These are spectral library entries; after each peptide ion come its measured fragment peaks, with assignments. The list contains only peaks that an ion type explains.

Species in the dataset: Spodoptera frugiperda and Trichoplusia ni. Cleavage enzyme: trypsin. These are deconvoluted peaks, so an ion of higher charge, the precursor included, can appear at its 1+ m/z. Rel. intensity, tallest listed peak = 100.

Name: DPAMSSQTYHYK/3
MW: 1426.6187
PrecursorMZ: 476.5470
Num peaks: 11
129.102 81 y1-H2O
130.086 62 y1-NH3
136.076 56 imm. Y
147.113 100 y1
185.092 81 a2
213.086 67 b2
284.124 74 b3
310.178 60 y2
402.176 71 internal TYH
447.234 91 y3
711.346 76 y5
Reliability: very high

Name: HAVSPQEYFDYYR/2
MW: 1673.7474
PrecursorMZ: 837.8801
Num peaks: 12
136.076 37 imm. Y
175.119 14 y1
181.108 33 a2
209.104 100 b2
290.161 43 b3-H2O
308.172 13 b3
395.206 13 b4
501.246 17 y3
1280.543 57 y9
1367.582 64 y10
1466.684 73 y11
1537.707 50 y12
Reliability: very high

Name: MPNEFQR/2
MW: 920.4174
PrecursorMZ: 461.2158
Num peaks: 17
175.119 8 y1
184.107 2 internal PN-CO
201.106 3 a2
212.103 5 internal PN
229.100 2 b2
244.092 1 internal NE
286.150 1 y2-NH3
303.178 5 y2
341.146 4 internal PNE
450.246 13 y3
488.215 2 internal PNEF
561.278 2 y4-H2O
579.289 17 y4
676.308 7 y5-NH3
693.331 52 y5
773.358 16 y6-NH3
790.385 100 y6
Reliability: very high

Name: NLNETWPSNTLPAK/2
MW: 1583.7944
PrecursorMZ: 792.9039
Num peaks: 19
129.102 4 y1-H2O
147.112 6 y1
200.139 37 a2
216.098 4 internal NT
226.081 3 internal NE-H2O
228.135 25 b2
244.093 7 internal NE
299.133 3 internal PSN
315.202 39 y3
327.129 7 internal NET-H2O
342.177 5 b3
345.142 5 internal NET
400.185 6 internal PSNT
471.223 4 b4
827.466 100 y8
1013.544 37 y9
1114.593 22 y10
1243.626 10 y11
1357.670 12 y12
Reliability: very high